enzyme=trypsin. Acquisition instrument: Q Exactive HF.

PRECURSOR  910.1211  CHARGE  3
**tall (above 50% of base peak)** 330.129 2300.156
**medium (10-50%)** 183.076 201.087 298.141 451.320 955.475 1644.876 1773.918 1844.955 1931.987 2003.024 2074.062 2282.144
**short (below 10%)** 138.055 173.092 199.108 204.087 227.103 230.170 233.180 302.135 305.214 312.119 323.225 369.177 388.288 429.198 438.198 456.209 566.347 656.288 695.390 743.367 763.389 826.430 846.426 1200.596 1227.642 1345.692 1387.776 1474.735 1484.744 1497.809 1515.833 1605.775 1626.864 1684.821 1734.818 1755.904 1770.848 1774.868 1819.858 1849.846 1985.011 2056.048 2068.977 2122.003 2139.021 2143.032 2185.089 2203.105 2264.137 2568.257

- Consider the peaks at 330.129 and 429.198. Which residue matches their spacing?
  The gap comes to 99.069. The residue that fits is valine (V), residue mass 99.068.

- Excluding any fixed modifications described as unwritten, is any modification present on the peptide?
  Yes, report acetylation on the N-terminus, a TMTpro tag on K14 and a TMTpro tag on K19.

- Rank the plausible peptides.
  (+42.01)-SAEVPEAASAEEQK(+304.21)EMEDK(+304.21)
Certainty: 99%

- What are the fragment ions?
  451.320 y_1+ +K(+304.21), 566.347 y_2+ +D, 695.390 y_3+ +E, 826.430 y_4+ +M, 955.475 y_5+ +E, 1387.776 y_6+ +K(+304.21), 1515.833 y_7+ +Q, 1644.876 y_8+ +E, 1773.918 y_9+ +E, 1844.955 y_10+ +A, 1931.987 y_11+ +S, 2003.024 y_12+ +A, 2074.062 y_13+ +A, 2203.105 y_14+ +E, 2300.156 y_15+ +P, 201.087 b_2+ +(+42.01)-SA, 330.129 b_3+ +E, 429.198 b_4+ +V, 1497.809 y_7-H2O+, 1626.864 y_8-H2O+, 1985.011 y_12-H2O+, 2056.048 y_13-H2O+, 2185.089 y_14-H2O+, 2282.144 y_15-H2O+, 183.076 b_2-H2O+, 312.119 b_3-H2O+, 173.092 a_2+, 302.135 a_3+, 199.108 internal PE-CO, 227.103 internal PE, 298.141 internal PEA, 369.177 internal PEAA, 456.209 internal PEAAS, 305.214 whole tag